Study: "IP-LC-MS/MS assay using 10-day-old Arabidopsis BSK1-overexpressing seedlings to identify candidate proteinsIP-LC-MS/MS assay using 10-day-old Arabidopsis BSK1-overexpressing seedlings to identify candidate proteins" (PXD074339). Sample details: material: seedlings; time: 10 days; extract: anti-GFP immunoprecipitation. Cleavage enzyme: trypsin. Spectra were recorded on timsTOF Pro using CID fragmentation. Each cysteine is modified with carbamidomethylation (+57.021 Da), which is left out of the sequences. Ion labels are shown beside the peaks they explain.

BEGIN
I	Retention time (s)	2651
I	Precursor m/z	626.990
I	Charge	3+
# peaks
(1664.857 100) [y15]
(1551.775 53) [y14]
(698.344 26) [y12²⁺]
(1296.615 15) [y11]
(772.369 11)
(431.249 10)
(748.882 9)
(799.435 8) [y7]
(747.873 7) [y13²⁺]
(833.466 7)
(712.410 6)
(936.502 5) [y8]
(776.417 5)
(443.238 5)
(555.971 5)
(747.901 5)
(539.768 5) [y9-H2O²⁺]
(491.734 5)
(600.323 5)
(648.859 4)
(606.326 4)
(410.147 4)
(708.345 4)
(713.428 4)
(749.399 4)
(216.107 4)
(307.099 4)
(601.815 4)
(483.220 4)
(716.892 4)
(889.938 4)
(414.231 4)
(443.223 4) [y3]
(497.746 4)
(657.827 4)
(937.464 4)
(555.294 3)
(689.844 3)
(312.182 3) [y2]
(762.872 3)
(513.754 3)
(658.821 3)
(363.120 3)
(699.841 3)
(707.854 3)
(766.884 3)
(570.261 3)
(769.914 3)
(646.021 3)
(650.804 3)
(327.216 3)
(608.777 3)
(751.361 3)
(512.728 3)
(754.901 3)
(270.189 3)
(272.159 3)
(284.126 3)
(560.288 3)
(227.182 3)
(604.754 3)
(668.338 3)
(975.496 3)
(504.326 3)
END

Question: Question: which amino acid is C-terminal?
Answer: The residue is arginine (R).

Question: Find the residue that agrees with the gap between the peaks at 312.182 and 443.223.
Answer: The step is 131.041; methionine (M) has residue mass 131.040 and matches it.

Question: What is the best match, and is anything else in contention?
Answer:
1. TILGVVEACHSLGVMHR, firm, 99%

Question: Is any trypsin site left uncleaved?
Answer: None.

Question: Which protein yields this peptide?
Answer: Calcium-dependent protein kinase 4 (CPK4, Q38869), residues 132 to 148; the same sequence is also encoded elsewhere (other genes: 4).

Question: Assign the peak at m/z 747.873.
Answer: The ion at m/z 747.873 is y13²⁺, corresponding to the last 13 residues (VVEACHSLGVMHR), charge 2+.

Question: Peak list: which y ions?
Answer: y2, y3, y7, y8, y11, y12, y13, y14 and y15.